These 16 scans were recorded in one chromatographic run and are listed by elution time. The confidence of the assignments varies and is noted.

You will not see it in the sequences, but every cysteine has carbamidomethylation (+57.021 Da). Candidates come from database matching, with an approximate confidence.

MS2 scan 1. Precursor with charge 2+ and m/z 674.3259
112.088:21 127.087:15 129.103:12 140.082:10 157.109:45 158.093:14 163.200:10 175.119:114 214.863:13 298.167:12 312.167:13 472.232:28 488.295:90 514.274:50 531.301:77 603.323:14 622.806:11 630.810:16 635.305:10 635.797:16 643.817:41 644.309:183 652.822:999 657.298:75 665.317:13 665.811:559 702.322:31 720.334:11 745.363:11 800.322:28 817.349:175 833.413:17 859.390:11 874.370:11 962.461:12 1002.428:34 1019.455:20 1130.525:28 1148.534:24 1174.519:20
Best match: RWETEDGQK(+43.01)R
Estimated confidence: 90%
Fragment annotation:
112.088 → immonium R-NH3
157.109 → y1-H2O+
158.093 → y1-NH3+
175.119 → y1+
472.232 → b3+
514.274 → y4-NH3+
531.301 → y4+
665.317 → precursor-H2O++
665.811 → precursor-NH3++
702.322 → b5+
800.322 → b6-NH3+
817.349 → b6+
859.390 → y7-NH3+
874.370 → b7+
1002.428 → b8+
1174.519 → y9-NH3+

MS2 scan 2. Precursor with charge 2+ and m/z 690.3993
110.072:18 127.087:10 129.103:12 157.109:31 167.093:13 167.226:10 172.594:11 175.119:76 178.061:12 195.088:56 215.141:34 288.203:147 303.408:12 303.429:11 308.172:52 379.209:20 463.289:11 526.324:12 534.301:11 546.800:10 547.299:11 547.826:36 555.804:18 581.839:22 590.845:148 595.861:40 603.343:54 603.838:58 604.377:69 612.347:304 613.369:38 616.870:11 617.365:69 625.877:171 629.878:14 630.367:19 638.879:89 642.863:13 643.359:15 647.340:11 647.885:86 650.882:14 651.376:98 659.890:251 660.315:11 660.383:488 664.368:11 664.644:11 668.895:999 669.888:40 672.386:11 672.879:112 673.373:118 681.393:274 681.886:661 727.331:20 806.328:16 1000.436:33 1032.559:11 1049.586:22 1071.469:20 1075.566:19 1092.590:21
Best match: EGPK(+43.01)RRPVELR
Estimated confidence: 60%
Close rivals: something unlisted - 40%
Fragment annotation:
157.109 → y1-H2O+
175.119 → y1+
288.203 → y2+
463.289 → y7++
546.800 → b9++
547.299 → b9++ isotope
603.343 → b10++
613.369 → y5+
616.870 → y10-H2O++
617.365 → y10-NH3++
625.877 → y10++
681.393 → precursor-H2O++
681.886 → precursor-NH3++
1075.566 → b9-NH3+
1092.590 → b9+

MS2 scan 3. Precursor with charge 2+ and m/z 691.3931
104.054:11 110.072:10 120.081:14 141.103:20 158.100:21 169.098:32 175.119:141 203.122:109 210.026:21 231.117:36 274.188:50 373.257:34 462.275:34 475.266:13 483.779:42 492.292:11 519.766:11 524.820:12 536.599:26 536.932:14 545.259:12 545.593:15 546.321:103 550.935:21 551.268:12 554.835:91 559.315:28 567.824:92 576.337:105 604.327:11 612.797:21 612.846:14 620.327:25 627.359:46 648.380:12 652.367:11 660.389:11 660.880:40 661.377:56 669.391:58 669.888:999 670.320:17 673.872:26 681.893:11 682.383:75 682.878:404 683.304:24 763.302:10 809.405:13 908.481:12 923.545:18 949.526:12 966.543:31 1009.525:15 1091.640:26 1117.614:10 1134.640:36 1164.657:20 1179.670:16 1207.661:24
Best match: MVPAPK(+43.01)RGEVVR
Estimated confidence: 65%
Close rivals: something unlisted - 35%
Fragment annotation:
104.054 → immonium M
175.119 → y1+
203.122 → a2+
231.117 → b2+
274.188 → y2+
373.257 → y3+
483.779 → y8-NH3++
492.292 → y8++
567.824 → y10-NH3++
576.337 → y10++
682.383 → precursor-H2O++
682.878 → precursor-NH3++
966.543 → y8-NH3+
1009.525 → b9+
1134.640 → y10-NH3+
1179.670 → a11+
1207.661 → b11+

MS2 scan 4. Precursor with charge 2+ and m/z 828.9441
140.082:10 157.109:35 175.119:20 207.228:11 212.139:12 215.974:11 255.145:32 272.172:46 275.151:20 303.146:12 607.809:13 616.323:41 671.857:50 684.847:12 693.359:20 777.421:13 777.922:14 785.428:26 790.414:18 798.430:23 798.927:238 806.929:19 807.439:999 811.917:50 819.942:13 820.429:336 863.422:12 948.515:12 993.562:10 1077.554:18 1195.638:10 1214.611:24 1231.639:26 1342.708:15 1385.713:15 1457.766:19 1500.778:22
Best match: RYVAMGGQITHK(+43.01)PR
Estimated confidence: 40%
Close rivals: something unlisted - 60%
Fragment annotation:
157.109 → y1-H2O+
175.119 → y1+
255.145 → y2-NH3+
272.172 → y2+
303.146 → b2-NH3+
607.809 → b11++
684.847 → b12-NH3++
693.359 → b12++
819.942 → precursor-H2O++
820.429 → precursor-NH3++
863.422 → b8+
1077.554 → b10+
1214.611 → b11+
1385.713 → b12+
1500.778 → y13+

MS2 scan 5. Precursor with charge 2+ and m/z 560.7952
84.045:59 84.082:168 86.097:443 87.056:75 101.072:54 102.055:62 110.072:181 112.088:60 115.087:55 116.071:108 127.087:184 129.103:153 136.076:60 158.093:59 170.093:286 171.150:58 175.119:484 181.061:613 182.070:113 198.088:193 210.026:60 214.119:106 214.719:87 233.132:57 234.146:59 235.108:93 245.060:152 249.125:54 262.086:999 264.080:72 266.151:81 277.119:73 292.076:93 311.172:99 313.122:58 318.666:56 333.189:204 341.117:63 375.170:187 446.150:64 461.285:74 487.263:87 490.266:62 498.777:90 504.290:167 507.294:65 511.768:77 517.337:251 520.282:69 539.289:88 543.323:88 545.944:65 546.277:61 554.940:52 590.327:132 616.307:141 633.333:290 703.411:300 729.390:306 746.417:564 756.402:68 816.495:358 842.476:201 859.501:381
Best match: NM(+15.99)ILEK(+43.01)GTR
Estimated confidence: 90%
Fragment annotation:
84.045 → immonium E-H2O
86.097 → immonium L/I
87.056 → a1+
102.055 → immonium E
112.088 → immonium R-NH3
158.093 → y1-NH3+
175.119 → y1+
198.088 → b2-CH4SO+
245.060 → b2-NH3+
262.086 → b2+
311.172 → b3-CH4SO+
333.189 → y3+
375.170 → b3+
487.263 → y4-NH3+
504.290 → y4+
616.307 → y5-NH3+
633.333 → y5+
729.390 → y6-NH3+
746.417 → y6+
842.476 → y7-NH3+
859.501 → y7+

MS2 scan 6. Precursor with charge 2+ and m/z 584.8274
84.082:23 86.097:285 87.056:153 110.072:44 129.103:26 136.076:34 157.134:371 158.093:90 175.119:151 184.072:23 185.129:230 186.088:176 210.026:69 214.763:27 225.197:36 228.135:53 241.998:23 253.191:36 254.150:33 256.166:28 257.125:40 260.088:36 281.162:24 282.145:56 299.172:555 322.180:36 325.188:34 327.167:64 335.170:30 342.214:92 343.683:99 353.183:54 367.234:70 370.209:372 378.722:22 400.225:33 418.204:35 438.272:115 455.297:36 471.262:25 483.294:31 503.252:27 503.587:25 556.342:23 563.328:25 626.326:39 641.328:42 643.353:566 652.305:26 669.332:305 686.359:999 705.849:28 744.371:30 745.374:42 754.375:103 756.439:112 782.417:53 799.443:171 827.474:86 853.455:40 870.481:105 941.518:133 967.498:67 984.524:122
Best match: ALNALPK(+43.01)NER
Estimated confidence: 90%
Fragment annotation:
86.097 → immonium L/I
87.056 → immonium N
157.134 → a2+
158.093 → y1-NH3+
175.119 → y1+
185.129 → b2+
186.088 → int NA
228.135 → int LN
281.162 → b3-H2O+
282.145 → b3-NH3+
299.172 → b3+
335.170 → y5-NH3++
342.214 → a4+
343.683 → y5++
353.183 → b4-NH3+
370.209 → b4+
400.225 → y6++
418.204 → y3+
455.297 → a5+
483.294 → b5+
669.332 → y5-NH3+
686.359 → y5+
782.417 → y6-NH3+
799.443 → y6+
853.455 → y7-NH3+
870.481 → y7+
967.498 → y8-NH3+
984.524 → y8+

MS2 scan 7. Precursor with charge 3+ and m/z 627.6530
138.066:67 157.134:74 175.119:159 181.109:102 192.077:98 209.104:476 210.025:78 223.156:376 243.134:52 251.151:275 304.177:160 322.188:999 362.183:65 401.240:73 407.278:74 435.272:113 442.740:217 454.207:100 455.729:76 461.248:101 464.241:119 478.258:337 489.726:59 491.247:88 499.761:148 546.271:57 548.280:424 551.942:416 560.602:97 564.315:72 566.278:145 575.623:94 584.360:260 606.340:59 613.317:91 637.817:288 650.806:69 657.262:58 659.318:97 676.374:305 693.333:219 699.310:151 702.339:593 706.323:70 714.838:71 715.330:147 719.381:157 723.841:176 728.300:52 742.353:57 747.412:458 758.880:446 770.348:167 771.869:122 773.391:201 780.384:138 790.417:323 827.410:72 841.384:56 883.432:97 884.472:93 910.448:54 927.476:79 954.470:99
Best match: LAHIEGFDAHAK(+43.01)SAQSR
Estimated confidence: 85%
Close rivals: something unlisted - 15%
Fragment annotation:
157.134 → a2+
175.119 → y1+
181.109 → int AH-CO
209.104 → int AH
223.156 → int HI-CO
243.134 → int IE
251.151 → int HI
304.177 → b3-H2O+
322.188 → b3+
407.278 → a4+
435.272 → b4+
455.729 → y8-NH3++
461.248 → y4+
464.241 → y8++
491.247 → y9-NH3++
499.761 → y9++
546.271 → b10++
548.280 → y5+
564.315 → b5+
566.278 → y15+++
650.806 → y12-NH3++
659.318 → y12++
714.838 → y13-H2O++
715.330 → y13-NH3++
719.381 → y6+
723.841 → y13++
771.869 → y14-NH3++
773.391 → y7-NH3+
780.384 → y14++
790.417 → y7+
883.432 → b8+
910.448 → y8-NH3+
927.476 → y8+
954.470 → b9+

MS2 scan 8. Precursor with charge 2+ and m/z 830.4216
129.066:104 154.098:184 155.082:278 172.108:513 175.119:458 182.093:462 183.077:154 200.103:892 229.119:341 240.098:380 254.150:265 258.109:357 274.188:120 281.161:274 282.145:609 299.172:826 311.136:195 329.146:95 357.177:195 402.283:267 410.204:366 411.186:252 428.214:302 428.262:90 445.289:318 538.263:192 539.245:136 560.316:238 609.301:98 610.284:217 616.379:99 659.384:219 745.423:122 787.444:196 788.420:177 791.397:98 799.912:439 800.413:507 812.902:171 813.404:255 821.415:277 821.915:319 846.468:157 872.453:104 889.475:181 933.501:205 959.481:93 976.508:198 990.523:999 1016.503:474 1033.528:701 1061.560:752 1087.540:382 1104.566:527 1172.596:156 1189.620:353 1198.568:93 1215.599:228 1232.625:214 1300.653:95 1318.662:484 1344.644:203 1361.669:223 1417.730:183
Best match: QAVEQAGSTEVDK(+43.01)VR
Estimated confidence: 90%
Fragment annotation:
129.066 → int AG
172.108 → a2+
175.119 → y1+
182.093 → b2-H2O+
183.077 → b2-NH3+
200.103 → b2+
229.119 → int VE
240.098 → int EQ-H2O
258.109 → int EQ
274.188 → y2+
281.161 → b3-H2O+
282.145 → b3-NH3+
299.172 → b3+
311.136 → int EQA-H2O
329.146 → int EQA
357.177 → int VEQ
410.204 → b4-H2O+
411.186 → b4-NH3+
428.214 → b4+
428.262 → y3-NH3+
445.289 → y3+
538.263 → b5-H2O+
539.245 → b5-NH3+
560.316 → y4+
609.301 → b6-H2O+
610.284 → b6-NH3+
659.384 → y5+
788.420 → y6+
821.415 → precursor-H2O++
821.915 → precursor-H2O++ isotope
872.453 → y7-NH3+
889.475 → y7+
959.481 → y8-NH3+
976.508 → y8+
1016.503 → y9-NH3+
1033.528 → y9+
1087.540 → y10-NH3+
1104.566 → y10+
1215.599 → y11-NH3+
1232.625 → y11+
1344.644 → y12-NH3+
1361.669 → y12+

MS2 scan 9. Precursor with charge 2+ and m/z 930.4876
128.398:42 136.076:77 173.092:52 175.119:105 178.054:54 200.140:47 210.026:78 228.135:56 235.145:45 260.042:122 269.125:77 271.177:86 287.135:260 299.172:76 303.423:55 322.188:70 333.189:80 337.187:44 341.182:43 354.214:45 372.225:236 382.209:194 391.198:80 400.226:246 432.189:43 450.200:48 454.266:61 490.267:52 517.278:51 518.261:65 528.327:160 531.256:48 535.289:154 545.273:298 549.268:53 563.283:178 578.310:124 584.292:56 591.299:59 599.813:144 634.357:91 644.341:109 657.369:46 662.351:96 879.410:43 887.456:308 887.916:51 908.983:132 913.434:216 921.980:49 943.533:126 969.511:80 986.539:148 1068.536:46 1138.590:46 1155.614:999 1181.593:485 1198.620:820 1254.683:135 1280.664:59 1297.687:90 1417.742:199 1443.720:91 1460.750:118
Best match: TAGGIYVPDSAK(+43.01)EKPQR
Estimated confidence: 85%
Close rivals: something unlisted - 15%
Fragment annotation:
136.076 → immonium Y
173.092 → b2+
175.119 → y1+
228.135 → int GGI
269.125 → b4-H2O+
287.135 → b4+
299.172 → int AGGI
354.214 → int KPQ
382.209 → b5-H2O+
391.198 → int GGIY
528.327 → y4+
535.289 → a6+
545.273 → b6-H2O+
563.283 → b6+
591.299 → y10-NH3++
599.813 → y10++
634.357 → a7+
644.341 → b7-H2O+
657.369 → y5+
662.351 → b7+
921.980 → precursor-NH3++
969.511 → y8-NH3+
986.539 → y8+
1181.593 → y10-NH3+
1198.620 → y10+
1280.664 → y11-NH3+
1297.687 → y11+
1443.720 → b14-NH3+
1460.750 → b14+

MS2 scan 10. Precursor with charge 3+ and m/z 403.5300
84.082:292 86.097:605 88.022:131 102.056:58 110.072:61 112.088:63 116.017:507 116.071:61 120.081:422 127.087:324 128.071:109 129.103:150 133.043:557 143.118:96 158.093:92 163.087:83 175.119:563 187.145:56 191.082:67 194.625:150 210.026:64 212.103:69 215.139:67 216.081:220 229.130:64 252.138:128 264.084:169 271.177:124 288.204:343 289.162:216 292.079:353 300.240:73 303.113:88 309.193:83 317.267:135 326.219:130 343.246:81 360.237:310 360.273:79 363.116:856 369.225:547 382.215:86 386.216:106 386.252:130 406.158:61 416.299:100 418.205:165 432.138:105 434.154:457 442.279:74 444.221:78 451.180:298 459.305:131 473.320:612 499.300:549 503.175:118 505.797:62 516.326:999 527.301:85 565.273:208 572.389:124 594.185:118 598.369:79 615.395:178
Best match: CMAACVGK(+43.01)IR
Estimated confidence: 90%
Fragment annotation:
86.097 → immonium L/I
112.088 → immonium R-NH3
133.043 → a1+
158.093 → y1-NH3+
175.119 → y1+
229.130 → int GK(+43.01)
264.084 → a2+
271.177 → y2-NH3+
288.204 → y2+
292.079 → b2+
303.113 → int AAC
363.116 → b3+
406.158 → a4+
434.154 → b4+
442.279 → y3-NH3+
459.305 → y3+
499.300 → y4-NH3+
516.326 → y4+
594.185 → b5+
598.369 → y5-NH3+
615.395 → y5+

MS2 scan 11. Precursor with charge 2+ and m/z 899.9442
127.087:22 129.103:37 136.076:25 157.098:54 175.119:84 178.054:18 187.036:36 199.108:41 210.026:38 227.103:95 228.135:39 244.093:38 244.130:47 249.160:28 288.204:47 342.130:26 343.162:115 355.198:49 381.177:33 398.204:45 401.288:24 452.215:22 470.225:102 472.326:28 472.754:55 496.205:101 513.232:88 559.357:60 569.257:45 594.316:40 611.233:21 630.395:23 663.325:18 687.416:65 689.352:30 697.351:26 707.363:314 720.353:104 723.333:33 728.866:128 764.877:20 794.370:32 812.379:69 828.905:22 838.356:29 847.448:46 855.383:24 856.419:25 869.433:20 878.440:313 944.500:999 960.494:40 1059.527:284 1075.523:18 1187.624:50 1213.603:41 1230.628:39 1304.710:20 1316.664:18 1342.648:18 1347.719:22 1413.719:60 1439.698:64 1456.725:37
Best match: VGADPEK(+43.01)DPCGASAILR
Estimated confidence: 85%
Close rivals: something unlisted - 15%
Fragment annotation:
129.103 → a2+
157.098 → b2+
175.119 → y1+
199.108 → int PE-CO
227.103 → int PE
228.135 → b3+
244.093 → int GAD
288.204 → y2+
342.130 → int DPE
343.162 → b4+
398.204 → int PEK(+43.01)
401.288 → y3+
472.326 → y4+
472.754 → y9++
513.232 → int DPEK(+43.01)
559.357 → y5+
569.257 → b6+
630.395 → y6+
687.416 → y7+
720.353 → y13-NH3++
723.333 → b7-NH3+
728.866 → y13++
838.356 → b8-NH3+
847.448 → y8+
855.383 → b8+
944.500 → y9+
1059.527 → y10+
1213.603 → y11-NH3+
1230.628 → y11+
1342.648 → y12-NH3+
1439.698 → y13-NH3+
1456.725 → y13+

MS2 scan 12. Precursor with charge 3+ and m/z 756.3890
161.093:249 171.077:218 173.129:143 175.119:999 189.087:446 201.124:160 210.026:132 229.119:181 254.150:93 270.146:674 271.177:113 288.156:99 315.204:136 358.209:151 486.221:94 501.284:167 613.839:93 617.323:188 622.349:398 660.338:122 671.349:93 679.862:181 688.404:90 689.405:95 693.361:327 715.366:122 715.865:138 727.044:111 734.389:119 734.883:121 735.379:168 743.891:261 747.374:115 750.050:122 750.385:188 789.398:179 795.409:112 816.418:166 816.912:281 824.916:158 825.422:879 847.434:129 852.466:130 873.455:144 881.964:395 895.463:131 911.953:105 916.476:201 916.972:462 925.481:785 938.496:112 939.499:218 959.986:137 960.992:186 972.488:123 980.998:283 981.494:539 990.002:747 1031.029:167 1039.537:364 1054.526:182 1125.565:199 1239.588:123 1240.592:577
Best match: STVESLYQDIEREQVTGRR isolated at M+1
Estimated confidence: 99%
Fragment annotation:
161.093 → a2+
171.077 → b2-H2O+
173.129 → int TV-CO
175.119 → y1+
189.087 → b2+
201.124 → int TV
229.119 → int VE
270.146 → b3-H2O+
288.156 → b3+
486.221 → b5-H2O+
501.284 → y8++
613.839 → y10-NH3++
622.349 → y10++
660.338 → y16+++
671.349 → y11-NH3++
679.862 → y11++
693.361 → y17+++
727.044 → y18+++
734.883 → y12-H2O++
735.379 → y12-NH3++
743.891 → y12++
750.050 → precursor-H2O+++
750.385 → precursor-NH3+++
816.418 → y13-H2O++
816.912 → y13-NH3++
825.422 → y13++
873.455 → y14-NH3++
881.964 → y14++
916.476 → y15-H2O++
916.972 → y15-NH3++
925.481 → y15++
980.998 → y16-H2O++
981.494 → y16-NH3++
990.002 → y16++
1031.029 → y17-NH3++
1039.537 → y17++

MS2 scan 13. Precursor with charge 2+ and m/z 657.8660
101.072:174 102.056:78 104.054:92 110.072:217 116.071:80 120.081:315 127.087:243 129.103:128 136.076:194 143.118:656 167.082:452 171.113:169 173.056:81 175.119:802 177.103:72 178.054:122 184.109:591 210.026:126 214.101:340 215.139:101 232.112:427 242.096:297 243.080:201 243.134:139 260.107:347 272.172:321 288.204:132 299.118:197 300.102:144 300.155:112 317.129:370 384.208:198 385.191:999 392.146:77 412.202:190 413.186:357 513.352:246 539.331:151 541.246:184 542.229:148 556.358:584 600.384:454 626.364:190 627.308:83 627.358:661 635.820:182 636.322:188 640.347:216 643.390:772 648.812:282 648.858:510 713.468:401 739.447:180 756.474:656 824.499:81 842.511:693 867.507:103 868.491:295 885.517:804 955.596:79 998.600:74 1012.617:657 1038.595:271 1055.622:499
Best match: QMGIELSPLK(+43.01)R
Estimated confidence: 85%
Close rivals: something unlisted - 15%
Fragment annotation:
101.072 → a1+
102.056 → immonium E
104.054 → immonium M
143.118 → int GI-CO
171.113 → int GI
175.119 → y1+
215.139 → int IE-CO
232.112 → a2+
242.096 → b2-H2O+
243.080 → b2-NH3+
243.134 → int IE
260.107 → b2+
299.118 → b3-H2O+
300.102 → b3-NH3+
300.155 → int GIE
317.129 → b3+
412.202 → b4-H2O+
413.186 → b4-NH3+
539.331 → y4-NH3+
541.246 → b5-H2O+
542.229 → b5-NH3+
556.358 → y4+
626.364 → y5-NH3+
643.390 → y5+
648.858 → precursor-H2O++
739.447 → y6-NH3+
756.474 → y6+
867.507 → y7-H2O+
868.491 → y7-NH3+
885.517 → y7+
998.600 → y8+
1038.595 → y9-NH3+
1055.622 → y9+

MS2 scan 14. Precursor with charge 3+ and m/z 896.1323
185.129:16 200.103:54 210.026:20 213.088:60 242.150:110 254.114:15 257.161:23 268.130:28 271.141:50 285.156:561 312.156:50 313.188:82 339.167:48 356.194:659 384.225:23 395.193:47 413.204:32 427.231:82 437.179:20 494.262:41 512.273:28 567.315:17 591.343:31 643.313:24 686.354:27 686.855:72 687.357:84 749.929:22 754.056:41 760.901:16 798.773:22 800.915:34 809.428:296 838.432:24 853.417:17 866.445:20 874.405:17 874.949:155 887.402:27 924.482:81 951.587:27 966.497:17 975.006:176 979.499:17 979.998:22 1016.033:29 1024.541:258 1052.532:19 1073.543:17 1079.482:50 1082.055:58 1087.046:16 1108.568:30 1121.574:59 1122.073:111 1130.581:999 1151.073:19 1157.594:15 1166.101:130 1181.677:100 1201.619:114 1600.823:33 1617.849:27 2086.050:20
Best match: (+43.01)-LQAAPDVTVMPHSDTEAVIHTVRR
Estimated confidence: 85%
Close rivals: something unlisted - 15%
Fragment annotation:
200.103 → int QA
213.088 → int PD
257.161 → a2+
268.130 → b2-NH3+
271.141 → int QAA
285.156 → b2+
312.156 → int PDV
339.167 → b3-NH3+
356.194 → b3+
413.204 → int PDVT
427.231 → b4+
437.179 → int PHSD
512.273 → int PDVTV
591.343 → y10++
643.313 → int PDVTVM
760.901 → y13++
800.915 → y14-NH3++
809.428 → y14++
874.949 → y15++
924.482 → y16++
951.587 → y8+
966.497 → y17-NH3++
975.006 → y17++
1016.033 → y18-NH3++
1024.541 → y18++
1073.543 → y19-NH3++
1082.055 → y19++
1121.574 → y20-H2O++
1122.073 → y20-NH3++
1130.581 → y20++
1157.594 → y21-NH3++
1166.101 → y21++
1181.677 → y10+
1201.619 → y22++
1600.823 → y14-NH3+
1617.849 → y14+

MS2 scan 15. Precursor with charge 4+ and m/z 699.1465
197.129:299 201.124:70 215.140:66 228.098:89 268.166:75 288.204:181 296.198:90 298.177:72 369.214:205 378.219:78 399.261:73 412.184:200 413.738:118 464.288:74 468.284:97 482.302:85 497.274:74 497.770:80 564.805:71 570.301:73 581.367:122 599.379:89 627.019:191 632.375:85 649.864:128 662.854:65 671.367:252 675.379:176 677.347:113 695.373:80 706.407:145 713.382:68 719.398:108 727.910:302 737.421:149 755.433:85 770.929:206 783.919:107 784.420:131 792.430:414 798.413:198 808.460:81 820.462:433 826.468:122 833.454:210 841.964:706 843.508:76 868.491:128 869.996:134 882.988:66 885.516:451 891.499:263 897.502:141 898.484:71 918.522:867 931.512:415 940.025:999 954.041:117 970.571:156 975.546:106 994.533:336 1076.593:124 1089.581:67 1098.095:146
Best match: LALTTVSSAAPVVELGRQDPLSK(+43.01)ELR
Estimated confidence: 85%
Close rivals: something unlisted - 15%
Fragment annotation:
197.129 → int PV
201.124 → int TV
215.140 → int LT
268.166 → int APV
288.204 → y2+
296.198 → int PVV
298.177 → int PLS
399.261 → b4+
482.302 → b5-H2O+
564.805 → y9++
581.367 → b6-H2O+
599.379 → b6+
627.019 → y16+++
662.854 → y11-NH3++
671.367 → y11++
675.379 → y5+
719.398 → y12-NH3++
727.910 → y12++
755.433 → b8-H2O+
783.919 → y13-NH3++
784.420 → y13-NH3++ isotope
792.430 → y13++
826.468 → b9-H2O+
833.454 → y14-NH3++
841.964 → y14++
868.491 → y7-NH3+
882.988 → y15-NH3++
885.516 → y7+
891.499 → y15++
931.512 → y16-NH3++
940.025 → y16++
975.546 → y17++
1089.581 → y20-NH3++
1098.095 → y20++

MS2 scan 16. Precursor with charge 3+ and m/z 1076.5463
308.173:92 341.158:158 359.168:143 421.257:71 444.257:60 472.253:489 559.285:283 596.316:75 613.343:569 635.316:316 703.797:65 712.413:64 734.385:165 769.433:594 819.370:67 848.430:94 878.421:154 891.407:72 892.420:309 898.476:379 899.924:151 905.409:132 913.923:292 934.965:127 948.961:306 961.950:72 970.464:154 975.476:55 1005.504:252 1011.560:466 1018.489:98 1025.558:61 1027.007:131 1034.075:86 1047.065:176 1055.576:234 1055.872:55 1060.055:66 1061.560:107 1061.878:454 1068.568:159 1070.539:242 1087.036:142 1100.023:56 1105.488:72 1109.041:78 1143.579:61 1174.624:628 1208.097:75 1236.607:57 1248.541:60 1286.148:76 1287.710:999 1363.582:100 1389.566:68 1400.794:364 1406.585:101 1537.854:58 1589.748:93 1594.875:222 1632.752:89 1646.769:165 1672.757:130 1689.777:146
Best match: SRSIDEM(+15.99)K(+27.99)DADDLIGHILYLEGVPNVQR
Estimated confidence: 30%
Close rivals: (+27.99)-SRSIDEM(+15.99)KDADDLIGHILYLEGVPNVQR - 5%; something unlisted - 65%
The fragments leave the site open.
Fragment annotation (top candidate):
308.173 → int IGH
421.257 → int LIGH
444.257 → b4+
472.253 → int RSID
559.285 → b5+
596.316 → y5-NH3+
613.343 → y5+
712.413 → y6+
769.433 → y7+
898.476 → y8+
905.409 → b16-H2O++
961.950 → b17-H2O++
1011.560 → y9+
1018.489 → b18-H2O++
1070.539 → precursor-H2O+++
1100.023 → b19-H2O++
1109.041 → b19++
1174.624 → y10+
1287.710 → y11+
1389.566 → b12-H2O+
1400.794 → y12+
1537.854 → y13+
1594.875 → y14+
1672.757 → b15-H2O+

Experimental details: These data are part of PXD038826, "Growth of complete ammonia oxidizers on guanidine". The analysed material came from Candidatus Nitrospira inopinata. Cleavage enzyme: trypsin. MS2 spectra: HCD, acquired on Q Exactive HF.